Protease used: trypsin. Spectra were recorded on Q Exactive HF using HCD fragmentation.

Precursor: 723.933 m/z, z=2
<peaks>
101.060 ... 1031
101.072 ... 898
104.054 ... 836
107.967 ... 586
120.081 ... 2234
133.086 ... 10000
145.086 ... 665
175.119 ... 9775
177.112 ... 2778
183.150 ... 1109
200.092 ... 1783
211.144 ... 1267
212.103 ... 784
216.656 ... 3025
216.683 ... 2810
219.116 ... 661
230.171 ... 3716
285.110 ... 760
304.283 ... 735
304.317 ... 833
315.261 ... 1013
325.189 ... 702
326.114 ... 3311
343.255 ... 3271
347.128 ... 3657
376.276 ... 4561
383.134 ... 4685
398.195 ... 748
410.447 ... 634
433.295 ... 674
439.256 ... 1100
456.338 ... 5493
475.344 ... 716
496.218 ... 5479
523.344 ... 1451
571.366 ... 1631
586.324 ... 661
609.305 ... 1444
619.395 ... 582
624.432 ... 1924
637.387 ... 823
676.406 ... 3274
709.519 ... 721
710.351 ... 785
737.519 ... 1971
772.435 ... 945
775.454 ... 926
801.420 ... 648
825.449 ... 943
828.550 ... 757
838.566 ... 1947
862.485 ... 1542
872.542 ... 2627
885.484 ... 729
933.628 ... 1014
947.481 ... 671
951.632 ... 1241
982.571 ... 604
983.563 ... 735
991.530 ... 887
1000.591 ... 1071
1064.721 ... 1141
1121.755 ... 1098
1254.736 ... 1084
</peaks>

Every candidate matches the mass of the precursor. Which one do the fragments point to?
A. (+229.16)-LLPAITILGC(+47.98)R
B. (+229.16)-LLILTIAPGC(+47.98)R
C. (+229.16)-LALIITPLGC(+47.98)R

Option A, (+229.16)-LLPAITILGC(+47.98)R.

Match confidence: 90%
What each peak is: y(1) (175.119), y(2) (326.114), y(3) (383.134), y(4) (496.218), y(5) (609.305), y(6) (710.351), y(9) (991.530), b(1) (343.255), b(2) (456.338), b(4) (624.432), b(5) (737.519), b(6) (838.566), b(7) (951.632), b(8) (1064.721), b(9) (1121.755), b(7)-H2O (933.628), b(10)-H2O (1254.736), a(1) (315.261), a(5) (709.519), internal-LP-CO (183.150), internal-LP (211.144), whole tag (230.171)